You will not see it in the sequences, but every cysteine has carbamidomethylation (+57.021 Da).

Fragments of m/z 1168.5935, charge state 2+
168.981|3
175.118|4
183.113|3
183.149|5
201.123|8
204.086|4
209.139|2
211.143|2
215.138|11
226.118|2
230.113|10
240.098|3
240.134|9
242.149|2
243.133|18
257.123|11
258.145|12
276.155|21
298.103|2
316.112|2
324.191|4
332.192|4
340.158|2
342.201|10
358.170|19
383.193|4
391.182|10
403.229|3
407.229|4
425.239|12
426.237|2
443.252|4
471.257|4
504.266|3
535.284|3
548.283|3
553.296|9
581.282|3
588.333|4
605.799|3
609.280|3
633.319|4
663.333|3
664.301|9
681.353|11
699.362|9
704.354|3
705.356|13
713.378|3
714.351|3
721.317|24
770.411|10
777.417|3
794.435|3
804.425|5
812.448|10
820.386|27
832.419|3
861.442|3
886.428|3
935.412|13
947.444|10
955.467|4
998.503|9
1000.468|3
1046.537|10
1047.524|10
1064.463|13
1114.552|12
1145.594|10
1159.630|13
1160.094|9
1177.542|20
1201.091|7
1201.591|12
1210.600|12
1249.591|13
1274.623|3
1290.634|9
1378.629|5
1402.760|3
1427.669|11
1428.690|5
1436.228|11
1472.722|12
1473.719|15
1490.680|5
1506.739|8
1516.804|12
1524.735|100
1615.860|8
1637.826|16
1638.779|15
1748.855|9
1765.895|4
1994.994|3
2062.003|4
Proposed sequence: ELVTQQLPHLLEDVGCLDEK
Confidence: 0.99
Molecular formula: C101H166N26O35S
Monoisotopic mass: 2335.1730 Da
Precursor mass error: -0.2 ppm
Backbone bonds with an ion: 17 of 19
Organism: Macaca mulatta
Order not shown by the fragments: E1-L2, E19-K20
Peak identities: 276.155 is y2; 391.182 is y3; 504.266 is y4; 664.301 is y5; 721.317 is y6; 820.386 is y7; 935.412 is y8; 1064.463 is y9; 1177.542 is y10; 1290.634 is y11; 1427.669 is y12; 714.351 is y12++; 1524.735 is y13; 1637.826 is y14; 1765.895 is y15; 1994.994 is y17; 1047.524 is y18++; 243.133 is b2; 342.201 is b3; 443.252 is b4; 699.362 is b6; 812.448 is b7; 1159.630 is b10; 1516.804 is b13; 1615.860 is b14; 258.145 is y2-H2O; 1506.739 is y13-H2O; 1748.855 is y15-NH3; 324.191 is b3-H2O; 425.239 is b4-H2O; 553.296 is b5-H2O; 681.353 is b6-H2O; 794.435 is b7-H2O; 215.138 is a2; 1160.094 is parent-NH3++; 183.113 is internal-VT-H2O; 183.149 is internal-LP-CO; 201.123 is internal-VT; 211.143 is internal-LP; 230.113 is internal-TQ; 242.149 is internal-QL; 257.123 is internal-QQ; 340.158 is internal-TQQ-H2O; 358.170 is internal-TQQ; 471.257 is internal-TQQL; 705.356 is internal-PHLLED

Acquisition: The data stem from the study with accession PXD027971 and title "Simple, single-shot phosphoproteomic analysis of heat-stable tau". Species in the dataset: Macaca mulatta and Rattus norvegicus. The study develops an antibody-free, single-shot LC-MS/MS method to profile phosphorylation across the whole heat-stable tau protein, first in young versus aged rat frontal cortex and then in rhesus macaque prefrontal cortex. Macaques of different ages, young (<18 years) and aged (>18 years), including an aged animal with known low tau phosphorylation, were analysed. Each sample was run as total lysate and after TiO2 phosphopeptide enrichment, using either DTT or TCEP reduction. Sample conditions: material: dorsolateral prefrontal cortex; time: 25.3 years of age; age group: aged; extract: heat-stable fraction, total lysate (unenriched). For digestion, trypsin was used. Acquisition instrument: Q Exactive.